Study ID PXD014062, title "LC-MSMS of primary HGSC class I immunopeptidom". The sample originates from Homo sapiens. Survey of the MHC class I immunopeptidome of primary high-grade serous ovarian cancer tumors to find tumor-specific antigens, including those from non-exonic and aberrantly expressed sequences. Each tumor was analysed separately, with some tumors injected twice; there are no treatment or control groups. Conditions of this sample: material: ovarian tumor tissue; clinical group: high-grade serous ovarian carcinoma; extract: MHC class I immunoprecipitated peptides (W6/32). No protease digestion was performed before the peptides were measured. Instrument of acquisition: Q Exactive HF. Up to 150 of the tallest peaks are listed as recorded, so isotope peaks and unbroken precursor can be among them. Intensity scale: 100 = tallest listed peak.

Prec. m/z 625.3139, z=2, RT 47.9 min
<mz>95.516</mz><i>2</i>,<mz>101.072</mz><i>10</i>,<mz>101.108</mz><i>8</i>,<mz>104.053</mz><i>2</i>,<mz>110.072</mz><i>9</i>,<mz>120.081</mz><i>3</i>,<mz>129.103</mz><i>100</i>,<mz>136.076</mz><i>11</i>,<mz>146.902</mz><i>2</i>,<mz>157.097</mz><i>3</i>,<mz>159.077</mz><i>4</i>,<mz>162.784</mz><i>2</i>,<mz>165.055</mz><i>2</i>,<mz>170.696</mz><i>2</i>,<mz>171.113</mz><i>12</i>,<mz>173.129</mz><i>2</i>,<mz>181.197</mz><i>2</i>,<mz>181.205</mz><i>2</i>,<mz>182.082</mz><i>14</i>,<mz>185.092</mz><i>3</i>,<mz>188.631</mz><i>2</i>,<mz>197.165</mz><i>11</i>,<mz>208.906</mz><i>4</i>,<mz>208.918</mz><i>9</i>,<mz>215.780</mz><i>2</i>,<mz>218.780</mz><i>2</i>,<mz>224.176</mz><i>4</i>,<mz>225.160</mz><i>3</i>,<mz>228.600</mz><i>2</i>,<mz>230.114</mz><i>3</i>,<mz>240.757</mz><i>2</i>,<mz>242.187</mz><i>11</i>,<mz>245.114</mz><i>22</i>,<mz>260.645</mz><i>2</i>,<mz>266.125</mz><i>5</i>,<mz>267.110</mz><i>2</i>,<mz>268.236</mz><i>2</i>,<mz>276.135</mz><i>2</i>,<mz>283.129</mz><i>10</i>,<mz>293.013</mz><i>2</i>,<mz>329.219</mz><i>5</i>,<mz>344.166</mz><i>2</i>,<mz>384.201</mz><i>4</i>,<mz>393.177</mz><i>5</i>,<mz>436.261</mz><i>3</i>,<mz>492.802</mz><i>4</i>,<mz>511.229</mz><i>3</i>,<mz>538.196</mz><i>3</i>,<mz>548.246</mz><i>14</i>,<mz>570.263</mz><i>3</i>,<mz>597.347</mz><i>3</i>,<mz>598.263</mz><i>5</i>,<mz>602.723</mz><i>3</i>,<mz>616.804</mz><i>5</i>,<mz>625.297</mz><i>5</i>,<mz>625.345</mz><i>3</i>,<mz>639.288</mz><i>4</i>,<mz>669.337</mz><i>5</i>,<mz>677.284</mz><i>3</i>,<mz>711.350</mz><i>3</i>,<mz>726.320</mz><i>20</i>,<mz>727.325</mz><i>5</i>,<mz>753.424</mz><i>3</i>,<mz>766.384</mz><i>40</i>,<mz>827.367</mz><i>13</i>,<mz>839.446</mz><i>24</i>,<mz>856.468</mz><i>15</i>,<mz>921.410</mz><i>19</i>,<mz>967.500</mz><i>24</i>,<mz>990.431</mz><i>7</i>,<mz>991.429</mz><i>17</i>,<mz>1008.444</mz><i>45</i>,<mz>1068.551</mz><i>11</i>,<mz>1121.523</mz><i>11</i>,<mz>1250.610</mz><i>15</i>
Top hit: KISPFEHQTY
Chance of being right: 99%
Modified residues: none
Chemical formula: C58H84N14O17
Monoisotopic mass: 1248.6139 Da
Precursor error: -0.5 ppm
Explained intensity: 43%
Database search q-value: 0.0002
Ion assignments: 101.072 is imm(Q) | 101.108 is a1+ | 110.072 is imm(H) | 120.081 is imm(F) | 136.076 is imm(Y) | 157.097 is int. SP-CO | 182.082 is y1+ | 185.092 is int. SP | 224.176 is b2-H2O+ | 225.160 is b2-NH3+ | 230.114 is int. QT | 242.187 is b2+ | 266.125 is int. HQ | 267.110 is int. EH | 283.129 is y2+ | 329.219 is b3+ | 393.177 is y3-H2O+ | 511.229 is int. PFEH | 548.246 is y4+ | 616.804 is p-NH3++ | 639.288 is int. PFEHQ | 677.284 is y5+ | 839.446 is b7+ | 921.410 is y7+ | 967.500 is b8+ | 990.431 is y8-H2O+ | 1008.444 is y8+ | 1068.551 is b9+ | 1121.523 is y9+